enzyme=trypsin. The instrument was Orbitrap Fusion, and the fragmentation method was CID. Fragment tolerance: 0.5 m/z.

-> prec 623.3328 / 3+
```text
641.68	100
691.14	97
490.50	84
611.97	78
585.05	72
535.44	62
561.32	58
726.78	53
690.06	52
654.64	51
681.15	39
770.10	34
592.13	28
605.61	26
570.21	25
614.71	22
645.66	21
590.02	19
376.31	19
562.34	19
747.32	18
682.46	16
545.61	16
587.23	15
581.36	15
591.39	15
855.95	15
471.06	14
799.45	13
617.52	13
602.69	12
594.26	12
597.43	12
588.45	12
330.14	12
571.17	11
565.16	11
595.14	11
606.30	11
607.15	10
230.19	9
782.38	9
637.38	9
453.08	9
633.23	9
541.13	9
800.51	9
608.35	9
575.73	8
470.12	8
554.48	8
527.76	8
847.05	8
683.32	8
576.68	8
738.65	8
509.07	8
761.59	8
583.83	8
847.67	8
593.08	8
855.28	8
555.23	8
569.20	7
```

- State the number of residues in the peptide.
  Residue count: 17.

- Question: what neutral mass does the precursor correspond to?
  1866.977 Da, which is the difference m/z − 1.00728 multiplied by 3.

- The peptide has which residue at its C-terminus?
  K, that is, lysine.

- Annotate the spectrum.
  [(376.31, "y1 +K(+229.16)"), (490.50, "y2 +N"), (561.32, "y3 +A"), (535.44, "y8^2+"), (585.05, "y9^2+ +V"), (641.68, "y10^2+ +I"), (691.14, "y11^2+ +V"), (726.78, "y12^2+ +A"), (770.10, "y13^2+ +S"), (855.28, "y15^2+ +GN"), (330.14, "b4"), (587.23, "b7 +SAV"), (799.45, "b9 +IV"), (554.48, "b12^2+ +GHN"), (590.02, "b13^2+ +A"), (654.64, "b14^2+ +E"), (690.06, "b15^2+ +A"), (470.12, "b6-H2O"), (569.20, "b7-H2O"), (570.21, "b7-NH3"), (617.52, "p-H2O^3+"), (562.34, "y3 13C"), (571.17, "b7-NH3 13C"), (800.51, "b9 13C")]

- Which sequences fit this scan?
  {"ASGNSAVIVGHNAEANK(+229.16)": 0.99}